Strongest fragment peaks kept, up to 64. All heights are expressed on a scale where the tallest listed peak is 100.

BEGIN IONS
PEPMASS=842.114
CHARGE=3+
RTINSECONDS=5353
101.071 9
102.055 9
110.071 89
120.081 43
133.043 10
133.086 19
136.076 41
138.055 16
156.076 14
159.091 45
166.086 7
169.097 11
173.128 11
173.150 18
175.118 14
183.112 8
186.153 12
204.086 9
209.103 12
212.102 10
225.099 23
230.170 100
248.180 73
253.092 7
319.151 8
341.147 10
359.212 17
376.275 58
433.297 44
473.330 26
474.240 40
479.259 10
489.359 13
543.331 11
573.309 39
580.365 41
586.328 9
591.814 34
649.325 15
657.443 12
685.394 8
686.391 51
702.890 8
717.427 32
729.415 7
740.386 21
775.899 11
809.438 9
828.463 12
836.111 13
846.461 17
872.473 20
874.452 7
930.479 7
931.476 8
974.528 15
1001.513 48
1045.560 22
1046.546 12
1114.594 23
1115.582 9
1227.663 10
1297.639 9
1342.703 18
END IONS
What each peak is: {"101.07": "imm Q", "102.06": "imm E", "110.07": "imm H", "120.08": "imm F", "159.09": "imm W", "209.10": "internal HA", "225.10": "internal N[Deamidated]H-CO", "230.17": "intact tag", "253.09": "internal N[Deamidated]H", "359.21": "b1", "376.28": "y1", "433.30": "y2", "474.24": "b2", "479.26": "y6-NH3²⁺", "573.31": "b3", "580.37": "y3", "591.81": "y8²⁺", "649.33": "y9²⁺", "686.39": "b4", "717.43": "y4", "740.39": "b10²⁺", "775.90": "b11²⁺", "828.46": "y5-H2O", "836.11": "prec-H2O³⁺", "846.46": "y5", "872.47": "b5", "974.53": "y6", "1001.51": "b6", "1045.56": "y7", "1114.59": "b7", "1227.66": "b8", "1297.64": "y9", "1342.70": "b9"}
Matches: {"[TMT6plex]-EDVIWELLN[Deamidated]HAQEHFGK[TMT6plex]": 0.99}
PTMs: a TMT 6/10/11-plex tag on the N-terminus, deamidation on N9 and a TMT 6/10/11-plex tag on K17
Chemical formula: C110[13C]8H176N26[15N]2O33
Calculated monoisotopic mass: 2523.3164 Da
Share of listed intensity explained: 69%
Cleavages seen: 16 of 16
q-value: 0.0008
Organism: Bos taurus
Neutral mass: 2523.320 Da

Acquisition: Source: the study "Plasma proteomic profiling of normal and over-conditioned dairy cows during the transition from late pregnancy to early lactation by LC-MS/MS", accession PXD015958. This one is from Bos taurus. The study asks how the plasma proteome of dairy cows changes during the transition from late pregnancy to early lactation, and whether it differs between over-conditioned (high body condition score) and normal cows. Plasma from 5 cows per group at days -49, +7 and +21 relative to calving was measured by TMT 10plex quantitative proteomics, with a pooled internal standard in each plex. The sample: strain: Holstein; material: blood plasma. Protein cleavage by trypsin. The experiment used Q Exactive Plus as its mass spectrometer.